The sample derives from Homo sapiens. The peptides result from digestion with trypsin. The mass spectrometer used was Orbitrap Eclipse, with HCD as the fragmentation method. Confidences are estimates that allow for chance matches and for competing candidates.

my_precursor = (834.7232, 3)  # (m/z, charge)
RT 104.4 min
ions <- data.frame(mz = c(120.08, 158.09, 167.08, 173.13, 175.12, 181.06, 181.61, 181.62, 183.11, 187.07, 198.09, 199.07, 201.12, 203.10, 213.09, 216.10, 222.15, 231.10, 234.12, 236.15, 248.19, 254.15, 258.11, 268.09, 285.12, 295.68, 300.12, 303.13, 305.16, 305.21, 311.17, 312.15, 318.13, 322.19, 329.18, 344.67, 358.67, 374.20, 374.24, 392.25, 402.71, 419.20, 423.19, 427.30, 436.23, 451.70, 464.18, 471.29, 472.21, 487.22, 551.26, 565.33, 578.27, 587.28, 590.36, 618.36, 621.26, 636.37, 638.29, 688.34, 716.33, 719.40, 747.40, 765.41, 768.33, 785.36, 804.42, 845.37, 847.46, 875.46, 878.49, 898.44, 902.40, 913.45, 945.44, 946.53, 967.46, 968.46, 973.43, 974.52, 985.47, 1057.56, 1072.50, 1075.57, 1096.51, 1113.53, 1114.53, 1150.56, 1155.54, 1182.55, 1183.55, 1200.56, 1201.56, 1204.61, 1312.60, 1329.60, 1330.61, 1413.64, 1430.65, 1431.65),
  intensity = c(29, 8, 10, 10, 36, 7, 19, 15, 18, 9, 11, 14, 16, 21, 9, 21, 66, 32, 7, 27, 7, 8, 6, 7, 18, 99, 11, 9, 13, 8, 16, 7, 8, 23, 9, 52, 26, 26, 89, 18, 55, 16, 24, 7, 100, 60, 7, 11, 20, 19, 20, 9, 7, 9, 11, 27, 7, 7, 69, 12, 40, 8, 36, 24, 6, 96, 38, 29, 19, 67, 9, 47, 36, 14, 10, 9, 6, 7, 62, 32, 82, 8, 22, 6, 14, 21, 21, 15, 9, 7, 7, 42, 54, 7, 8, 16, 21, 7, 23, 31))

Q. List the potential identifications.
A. [TMTpro]-S[Phospho]PFEGAVTESQSLFSDNFR [99%]

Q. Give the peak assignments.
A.
ion	m/z
y1	175.12
y2	322.19
y3	436.23
y4	551.26
y5	638.29
y6	785.36
y7	898.44
y8	985.47
y9	1113.53
y10	1200.56
y11	1329.60
y12	1430.65
b1	472.21
b3	716.33
b4	845.37
b5	902.40
b6	973.43
b7	1072.50
y1-NH3	158.09
y2-NH3	305.16
y3-NH3	419.20
y5-NH3	621.26
y6-NH3	768.33
y9-NH3	1096.51
y10-H2O	1182.55
b2-H3PO4	471.29
b3-H3PO4	618.36
b4-H3PO4	747.40
b5-H3PO4	804.42
b6-H3PO4	875.46
b7-H3PO4	974.52
b8-H3PO4	1075.57
b8-H2O	1155.54
b9-H3PO4	1204.61
a3	688.34
a6	945.44
int. VT-CO	173.13
int. VT-H2O	183.11
int. EG	187.07
int. SQ-H2O	198.09
int. VT	201.12
int. TE-CO	203.10
int. TE-H2O	213.09
int. SQ	216.10
int. TE	231.10
int. EGA	258.11
int. SQS-H2O	285.12
int. TES-H2O	300.12
int. SQS	303.13
int. QSL-H2O	311.17
int. TES	318.13
int. QSL	329.18
int. FSDN	464.18
imm. F	120.08
intact tag	305.21
y9+i	1114.53
y10-H2O+i	1183.55
y10+i	1201.56
y11+i	1330.61
y12+i	1431.65

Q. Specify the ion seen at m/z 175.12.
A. m/z 175.12 is due to y1, that is, the last residue (R), charge 1+.

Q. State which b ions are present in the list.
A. b1, b3, b4, b5, b6 and b7.

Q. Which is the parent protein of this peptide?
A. CCR4-NOT transcription complex subunit 4 (CNOT4, O95628), residues 324 to 342.

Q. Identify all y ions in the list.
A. y1, y2, y3, y4, y5, y6, y7, y8, y9, y10, y11 and y12.